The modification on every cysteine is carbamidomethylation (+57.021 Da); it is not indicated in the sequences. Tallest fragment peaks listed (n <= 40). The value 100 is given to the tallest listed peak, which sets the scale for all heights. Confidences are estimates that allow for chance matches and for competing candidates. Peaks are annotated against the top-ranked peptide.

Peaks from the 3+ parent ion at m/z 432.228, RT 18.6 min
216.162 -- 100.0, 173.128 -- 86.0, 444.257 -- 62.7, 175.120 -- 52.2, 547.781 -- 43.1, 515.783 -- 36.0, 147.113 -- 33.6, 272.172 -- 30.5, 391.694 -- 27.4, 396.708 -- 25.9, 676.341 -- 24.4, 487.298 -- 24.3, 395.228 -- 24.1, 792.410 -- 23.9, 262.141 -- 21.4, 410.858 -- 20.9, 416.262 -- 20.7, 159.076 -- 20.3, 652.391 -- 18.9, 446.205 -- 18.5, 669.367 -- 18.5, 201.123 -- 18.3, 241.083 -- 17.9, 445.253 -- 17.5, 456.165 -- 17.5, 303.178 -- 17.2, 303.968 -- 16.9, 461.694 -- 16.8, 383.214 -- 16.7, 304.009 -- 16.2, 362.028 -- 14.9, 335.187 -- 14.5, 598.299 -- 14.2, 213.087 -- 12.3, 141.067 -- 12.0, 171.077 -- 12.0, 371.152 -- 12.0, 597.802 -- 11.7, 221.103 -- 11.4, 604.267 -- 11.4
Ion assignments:
a2 173.128
y1 175.120
b2 201.123
y2 303.178
y6²⁺ 395.228
y3 416.262
y9-CH4SO²⁺ 515.783
y9²⁺ 547.781
y5 652.391
Best match: TVSAM(ox)HHVLQR - 99%
Modified residues: oxidation on M5 | Formula: C54H91N19O16S | Calculated monoisotopic mass: 1293.6612 Da | Bond coverage: 6 of 10 | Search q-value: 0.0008 | Source protein: Pyridoxal kinase (PDXK, Q0II59) | Residues: 259-269 | Taxon: Bos taurus | Order not fixed by the main ion series: T1-V2, S3-M5, H7-V8

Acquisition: Sample organism: Bos taurus. The sample: material: testes parenchyma. Digestion enzyme: trypsin. Acquired on Q Exactive with HCD.